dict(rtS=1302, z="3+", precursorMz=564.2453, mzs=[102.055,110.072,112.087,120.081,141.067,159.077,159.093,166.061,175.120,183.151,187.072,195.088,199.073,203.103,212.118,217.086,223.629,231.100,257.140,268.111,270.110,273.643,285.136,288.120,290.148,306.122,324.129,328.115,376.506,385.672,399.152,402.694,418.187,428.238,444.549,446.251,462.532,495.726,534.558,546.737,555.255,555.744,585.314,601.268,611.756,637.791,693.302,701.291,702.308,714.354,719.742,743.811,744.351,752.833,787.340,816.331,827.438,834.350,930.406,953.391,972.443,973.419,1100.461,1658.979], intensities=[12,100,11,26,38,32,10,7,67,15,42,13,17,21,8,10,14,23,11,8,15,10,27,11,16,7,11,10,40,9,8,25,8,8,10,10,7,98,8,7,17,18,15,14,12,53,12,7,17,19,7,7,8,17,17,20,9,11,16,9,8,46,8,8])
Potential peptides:
1) ADTEFHGEWGDRDR - 99%
Modifications: none | Molecular formula: C71H99N23O26 | Monoisotopic mass: 1689.7132 Da | Bonds covered: 8 of 13 | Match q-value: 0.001 | Precursor neutral mass: 1689.714 Da
Peak identities:
- immonium E, 102.055
- immonium H, 110.072
- immonium R-NH3, 112.087
- immonium F, 120.081
- a2, 159.077
- immonium W, 159.093
- y1, 175.120
- b2, 187.072
- internal-HG, 195.088
- internal-TE-CO, 203.103
- y3++, 223.629
- internal-TE, 231.100
- internal-FH-CO, 257.140
- b3-H2O, 270.110
- internal-FH, 285.136
- b3, 288.120
- y2, 290.148
- internal-HGE-H2O, 306.122
- internal-HGE, 324.129
- b4-H2O, 399.152
- y6++, 402.694
- y3-H2O, 428.238
- y3, 446.251
- y8++, 495.726
- y9-H2O++, 555.255
- y9-NH3++, 555.744
- y5-NH3, 601.268
- y10++, 637.791
- y11-H2O++, 693.302
- b6, 701.291
- y11++, 702.308
- y12++, 752.833
- y6-NH3, 787.340
- y8-H2O, 972.443
- y8-NH3, 973.419

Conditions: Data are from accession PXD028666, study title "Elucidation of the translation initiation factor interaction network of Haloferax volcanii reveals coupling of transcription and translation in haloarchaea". The sample analysed here came from Haloferax volcanii. Recorded for this sample: material: cytoplasmic extract, nickel affinity eluate; extract: His6-tag co-affinity isolation, tryptic digest. Digest: trypsin. MS2 spectra: HCD, acquired on LTQ Orbitrap Velos.